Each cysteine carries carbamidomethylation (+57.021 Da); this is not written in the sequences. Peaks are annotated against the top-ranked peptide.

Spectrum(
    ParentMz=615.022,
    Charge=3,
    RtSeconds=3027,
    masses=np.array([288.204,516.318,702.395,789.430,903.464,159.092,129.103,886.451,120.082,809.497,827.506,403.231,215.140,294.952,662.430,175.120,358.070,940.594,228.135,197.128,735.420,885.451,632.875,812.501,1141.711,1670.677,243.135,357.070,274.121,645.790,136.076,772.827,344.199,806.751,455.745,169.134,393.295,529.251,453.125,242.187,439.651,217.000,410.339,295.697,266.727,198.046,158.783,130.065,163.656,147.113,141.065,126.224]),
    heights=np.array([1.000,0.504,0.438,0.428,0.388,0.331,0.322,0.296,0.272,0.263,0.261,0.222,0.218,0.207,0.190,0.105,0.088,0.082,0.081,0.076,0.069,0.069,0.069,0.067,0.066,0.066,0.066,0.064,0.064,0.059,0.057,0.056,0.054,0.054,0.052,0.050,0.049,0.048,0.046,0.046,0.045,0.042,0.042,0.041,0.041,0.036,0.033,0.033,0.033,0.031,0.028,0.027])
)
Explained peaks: y1 = 175.120; y2 = 288.204; y3 = 403.231; y4 = 516.318; y5 = 702.395; y6 = 789.430; y7 = 903.464; b2 = 243.135; b7 = 827.506; b8 = 940.594; y7-H2O = 885.451; y7-NH3 = 886.451; y12-H2O^2+ = 735.420; b6-H2O = 662.430; b7-H2O = 809.497; a2 = 215.140; internal PV-CO = 169.134; internal PV = 197.128; internal LN = 228.135; internal LK = 242.187; internal SW = 274.121; internal PVF = 344.199; F immonium = 120.082; W immonium = 159.092
Best match: Q(+0.98)LLKPVFLNSWIDLR (99%)
Modifications: deamidation on Q1; Chemical formula: C88H139N21O22; Calculated mass: 1842.0404 Da; Intensity explained: 76%; Species: Homo sapiens; Measured neutral mass: 1842.044 Da

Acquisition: Taxonomy: Homo sapiens. Digestion: trypsin. Fragmentation method: HCD.